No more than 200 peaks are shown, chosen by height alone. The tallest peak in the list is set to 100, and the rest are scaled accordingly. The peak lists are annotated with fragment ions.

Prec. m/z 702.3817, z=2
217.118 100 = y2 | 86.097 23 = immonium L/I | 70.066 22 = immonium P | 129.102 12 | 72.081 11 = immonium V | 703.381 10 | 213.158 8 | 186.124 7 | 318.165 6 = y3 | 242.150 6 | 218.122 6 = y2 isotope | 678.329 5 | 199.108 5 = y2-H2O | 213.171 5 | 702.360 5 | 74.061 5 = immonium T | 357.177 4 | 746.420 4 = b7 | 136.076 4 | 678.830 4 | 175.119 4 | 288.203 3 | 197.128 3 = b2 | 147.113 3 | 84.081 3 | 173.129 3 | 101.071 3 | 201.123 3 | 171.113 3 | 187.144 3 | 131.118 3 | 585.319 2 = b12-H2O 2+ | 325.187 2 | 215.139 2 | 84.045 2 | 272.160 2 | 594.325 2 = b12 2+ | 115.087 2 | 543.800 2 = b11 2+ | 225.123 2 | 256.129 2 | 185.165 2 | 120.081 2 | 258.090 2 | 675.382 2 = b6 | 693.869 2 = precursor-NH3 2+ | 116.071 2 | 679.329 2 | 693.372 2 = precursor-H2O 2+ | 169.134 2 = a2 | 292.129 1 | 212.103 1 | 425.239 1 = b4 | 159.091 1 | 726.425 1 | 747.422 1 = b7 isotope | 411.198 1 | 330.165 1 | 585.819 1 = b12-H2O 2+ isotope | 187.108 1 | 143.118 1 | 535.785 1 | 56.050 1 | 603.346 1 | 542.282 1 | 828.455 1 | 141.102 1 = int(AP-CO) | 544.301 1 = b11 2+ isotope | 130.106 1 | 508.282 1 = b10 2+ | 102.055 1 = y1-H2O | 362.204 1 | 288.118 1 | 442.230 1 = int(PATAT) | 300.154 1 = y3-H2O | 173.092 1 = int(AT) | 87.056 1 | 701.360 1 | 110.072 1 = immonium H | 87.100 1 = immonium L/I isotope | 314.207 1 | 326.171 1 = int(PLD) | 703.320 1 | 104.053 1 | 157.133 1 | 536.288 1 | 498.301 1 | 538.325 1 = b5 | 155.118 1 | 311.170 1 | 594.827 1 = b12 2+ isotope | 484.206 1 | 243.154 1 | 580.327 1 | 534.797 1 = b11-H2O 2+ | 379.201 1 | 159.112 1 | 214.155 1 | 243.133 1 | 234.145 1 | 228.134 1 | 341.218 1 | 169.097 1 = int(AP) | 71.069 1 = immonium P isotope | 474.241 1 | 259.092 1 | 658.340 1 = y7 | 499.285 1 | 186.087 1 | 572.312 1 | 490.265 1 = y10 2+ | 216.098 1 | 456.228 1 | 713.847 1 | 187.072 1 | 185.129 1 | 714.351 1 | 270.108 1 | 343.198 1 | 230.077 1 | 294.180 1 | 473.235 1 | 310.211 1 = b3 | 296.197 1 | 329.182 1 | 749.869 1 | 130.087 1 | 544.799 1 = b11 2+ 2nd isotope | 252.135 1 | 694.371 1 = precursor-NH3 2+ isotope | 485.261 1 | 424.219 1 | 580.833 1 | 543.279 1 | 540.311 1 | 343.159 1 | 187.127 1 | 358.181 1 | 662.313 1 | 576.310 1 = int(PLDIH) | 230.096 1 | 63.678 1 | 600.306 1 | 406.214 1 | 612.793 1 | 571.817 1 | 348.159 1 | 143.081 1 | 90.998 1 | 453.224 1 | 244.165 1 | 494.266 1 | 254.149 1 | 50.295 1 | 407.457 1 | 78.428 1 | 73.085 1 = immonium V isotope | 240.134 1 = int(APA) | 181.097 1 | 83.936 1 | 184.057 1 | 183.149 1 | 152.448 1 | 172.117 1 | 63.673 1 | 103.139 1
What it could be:
1) VPLDIHAPATATPT: almost certain, 99%
Modifications: none
Error: +2.3 ppm
Share of listed intensity explained: 53%
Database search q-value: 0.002
Neutral mass: 1402.749 Da
Termini: one end was not made by the enzyme
Order not shown by the fragments: V1-P2, P8-T10, P13-T14

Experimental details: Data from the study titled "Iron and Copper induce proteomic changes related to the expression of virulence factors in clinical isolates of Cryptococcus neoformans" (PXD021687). Biological source: Cryptococcus neoformans VNI. The sample: strain: clinical isolate 2807 (VNI); material: cytoplasmic protein extract of yeast cells; medium: minimal medium. Enzymatic digestion was performed using trypsin. The data come from Q Exactive HF.